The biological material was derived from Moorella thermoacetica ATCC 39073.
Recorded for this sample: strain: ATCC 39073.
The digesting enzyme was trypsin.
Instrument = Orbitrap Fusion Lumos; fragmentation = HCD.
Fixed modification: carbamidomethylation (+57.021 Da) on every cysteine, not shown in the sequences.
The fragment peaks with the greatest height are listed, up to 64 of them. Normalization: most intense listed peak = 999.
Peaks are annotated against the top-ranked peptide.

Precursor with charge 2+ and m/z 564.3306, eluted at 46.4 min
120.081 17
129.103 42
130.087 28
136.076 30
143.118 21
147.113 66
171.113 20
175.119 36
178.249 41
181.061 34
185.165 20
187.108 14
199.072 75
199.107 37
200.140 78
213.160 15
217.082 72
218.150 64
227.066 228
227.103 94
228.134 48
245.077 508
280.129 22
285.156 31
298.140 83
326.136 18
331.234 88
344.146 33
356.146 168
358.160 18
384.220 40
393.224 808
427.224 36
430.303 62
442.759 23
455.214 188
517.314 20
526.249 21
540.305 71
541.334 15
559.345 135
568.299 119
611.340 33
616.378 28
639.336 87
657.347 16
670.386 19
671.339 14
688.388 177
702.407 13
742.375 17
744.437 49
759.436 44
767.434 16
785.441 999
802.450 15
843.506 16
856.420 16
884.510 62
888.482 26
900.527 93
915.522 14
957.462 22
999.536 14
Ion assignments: 175.119 = y1+ +R, 517.314 = y4+ +TIQ, 616.378 = y5+ +V, 744.437 = y6+ +Q, 843.506 = y7+ +V, 900.527 = y8+ +G, 228.134 = b2+ +NL, 285.156 = b3+ +G, 384.220 = b4+ +V, 200.140 = a2+
Top hit: NLGVQVTIQR, 90%
Mods: none
Calculated monoisotopic mass: 1126.6459 Da
Precursor error: +0.7 ppm
Bond coverage: 6 of 9
Protein match: UPF0237 protein Moth_1378 (Moth_1378, Q2RIP8)
Apparently also in the isolation window: EDVPEEVLAK (2+, m/z 564.79): 147.113 = y1+, 218.150 = y2+, 245.077 = b2+, 331.234 = y3+, 344.146 = b3+, 430.303 = y4+, 559.345 = y5+, 688.388 = y6+, 785.441 = y7+, 884.510 = y8+, 999.536 = y9+